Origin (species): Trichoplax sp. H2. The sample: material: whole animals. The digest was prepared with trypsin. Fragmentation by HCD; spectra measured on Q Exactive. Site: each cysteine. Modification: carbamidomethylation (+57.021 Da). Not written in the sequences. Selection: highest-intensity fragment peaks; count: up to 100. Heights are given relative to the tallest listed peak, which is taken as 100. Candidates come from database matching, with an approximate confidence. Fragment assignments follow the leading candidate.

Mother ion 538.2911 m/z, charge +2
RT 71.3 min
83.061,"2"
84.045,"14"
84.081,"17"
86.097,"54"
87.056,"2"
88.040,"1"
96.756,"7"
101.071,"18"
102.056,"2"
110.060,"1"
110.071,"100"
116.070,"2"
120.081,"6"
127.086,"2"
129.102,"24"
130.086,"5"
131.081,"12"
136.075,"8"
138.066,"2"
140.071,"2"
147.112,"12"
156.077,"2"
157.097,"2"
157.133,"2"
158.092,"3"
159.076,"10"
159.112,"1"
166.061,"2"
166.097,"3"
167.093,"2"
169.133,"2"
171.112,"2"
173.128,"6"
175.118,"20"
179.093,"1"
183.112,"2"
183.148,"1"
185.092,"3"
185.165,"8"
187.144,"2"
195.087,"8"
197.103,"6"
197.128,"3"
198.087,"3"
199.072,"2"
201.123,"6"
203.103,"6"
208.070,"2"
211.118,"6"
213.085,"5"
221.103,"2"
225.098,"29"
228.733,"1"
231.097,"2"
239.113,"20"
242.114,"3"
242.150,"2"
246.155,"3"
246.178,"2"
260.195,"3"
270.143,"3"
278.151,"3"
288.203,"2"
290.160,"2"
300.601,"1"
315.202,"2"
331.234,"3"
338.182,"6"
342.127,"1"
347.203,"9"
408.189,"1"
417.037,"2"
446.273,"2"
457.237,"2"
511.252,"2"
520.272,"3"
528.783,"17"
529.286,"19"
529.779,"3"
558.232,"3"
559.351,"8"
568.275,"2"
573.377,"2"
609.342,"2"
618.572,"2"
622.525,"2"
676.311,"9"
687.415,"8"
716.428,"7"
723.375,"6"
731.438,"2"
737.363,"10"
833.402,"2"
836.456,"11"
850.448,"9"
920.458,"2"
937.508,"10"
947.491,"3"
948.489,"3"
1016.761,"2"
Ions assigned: imm E-H2O = 84.045, imm L/I = 86.097, imm Q = 101.071, imm E = 102.056, a(2) = 131.081, y(1)-NH3 = 158.092, b(2) = 159.076, y(1) = 175.118, b(3)-H2O = 242.114, y(2) = 246.155, y(3) = 347.203, y(4) = 446.273, parent-H2O²⁺ = 529.286, parent-NH3²⁺ = 529.779, y(5) = 559.351, y(6) = 687.415
First choice: SATEQLVTAR
Reliability: good, 95%
Modifications: none; Chemical formula: C44H78N14O17; Precursor mass error: +0.7 ppm; Intensity explained: 28%; Bond coverage: 7 of 9; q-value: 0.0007; Source protein: EIF-4F 25 kDa subunit (TRIADDRAFT_52187, B3RM04); Measured neutral mass: 1074.568 Da; Order taken from the database: S1-A2, T3-E4